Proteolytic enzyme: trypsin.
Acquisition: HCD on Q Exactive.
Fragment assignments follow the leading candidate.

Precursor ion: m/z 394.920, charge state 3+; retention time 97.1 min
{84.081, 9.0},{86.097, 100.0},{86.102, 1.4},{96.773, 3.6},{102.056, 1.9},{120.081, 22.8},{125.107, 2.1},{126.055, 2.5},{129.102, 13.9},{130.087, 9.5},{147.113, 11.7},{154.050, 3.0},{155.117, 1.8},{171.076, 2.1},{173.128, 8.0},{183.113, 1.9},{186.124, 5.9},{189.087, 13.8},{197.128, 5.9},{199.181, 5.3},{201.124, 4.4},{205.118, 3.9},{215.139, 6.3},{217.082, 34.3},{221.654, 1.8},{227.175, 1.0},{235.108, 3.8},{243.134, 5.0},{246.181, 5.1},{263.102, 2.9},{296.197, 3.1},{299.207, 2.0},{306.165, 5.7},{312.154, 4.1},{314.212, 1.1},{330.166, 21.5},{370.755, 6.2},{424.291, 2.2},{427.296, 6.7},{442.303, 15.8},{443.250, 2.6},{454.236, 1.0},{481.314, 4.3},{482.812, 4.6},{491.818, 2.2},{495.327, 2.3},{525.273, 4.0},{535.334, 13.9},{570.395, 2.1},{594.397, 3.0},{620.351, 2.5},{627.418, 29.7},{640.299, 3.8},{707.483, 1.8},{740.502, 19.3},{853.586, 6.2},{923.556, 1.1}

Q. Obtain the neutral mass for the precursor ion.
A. Taking the proton mass 1.00728 off the m/z and then multiplying by 3 gives 1181.738 Da.

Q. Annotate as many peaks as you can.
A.
147.113,y1 +K
246.181,y2 +V
173.128,y3^2 +V
442.303,y4 +P
221.654,y4^2
570.395,y5 +K
627.418,y6 +G
314.212,y6^2
740.502,y7 +L
370.755,y7^2
853.586,y8 +L
427.296,y8^2
491.818,y9^2 +E
535.334,y10^2 +S
201.124,b2 +LS
330.166,b3 +E
443.250,b4 +L
129.102,y1-H2O
130.087,y1-NH3
424.291,y4-H2O
482.812,y9-H2O^2
183.113,b2-H2O
312.154,b3-H2O
186.124,internal-GK
189.087,internal-SE-CO
197.128,internal-PV
199.181,internal-LL-CO
215.139,internal-EL-CO
217.082,internal-SE
227.175,internal-LL
243.134,internal-EL
296.197,internal-PVV
299.207,internal-LGK
84.081,K-NH3 immonium
86.097,L/I immonium
102.056,E immonium

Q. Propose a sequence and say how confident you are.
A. LSELLGKPVVK, 0.99